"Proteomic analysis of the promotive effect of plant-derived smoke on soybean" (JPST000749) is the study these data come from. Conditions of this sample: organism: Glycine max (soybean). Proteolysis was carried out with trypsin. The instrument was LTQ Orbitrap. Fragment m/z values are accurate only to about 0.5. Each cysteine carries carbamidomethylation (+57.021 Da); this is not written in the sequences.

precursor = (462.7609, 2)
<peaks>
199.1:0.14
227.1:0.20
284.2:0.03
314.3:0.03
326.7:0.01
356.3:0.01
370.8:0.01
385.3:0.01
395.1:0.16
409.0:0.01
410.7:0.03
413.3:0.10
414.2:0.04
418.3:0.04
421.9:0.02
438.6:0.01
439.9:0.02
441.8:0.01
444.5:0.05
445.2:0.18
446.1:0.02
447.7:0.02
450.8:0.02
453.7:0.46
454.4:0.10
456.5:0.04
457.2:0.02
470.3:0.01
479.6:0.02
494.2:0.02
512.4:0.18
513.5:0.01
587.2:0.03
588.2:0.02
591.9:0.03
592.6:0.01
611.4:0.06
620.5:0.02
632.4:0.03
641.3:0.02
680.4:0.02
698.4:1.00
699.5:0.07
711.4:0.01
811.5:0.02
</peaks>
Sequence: IISVVEGHA (firm, 99%)
Mods: none; Theoretical neutral mass: 923.5076 Da; Mass error: -0.4 ppm; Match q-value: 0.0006; Precursor neutral mass: 923.507 Da; Residues whose order the peaks leave open: V4-E6, G7-A9
Peaks accounted for:
- 199.1: a2
- 227.1: y2 or b2
- 284.2: y3
- 314.3: b3
- 395.1: y4-H2O or b4-H2O
- 413.3: b4 or y4
- 453.7: precursor-H2O²⁺
- 512.4: y5 or b5
- 611.4: y6
- 698.4: y7
- 699.5: y7 iso1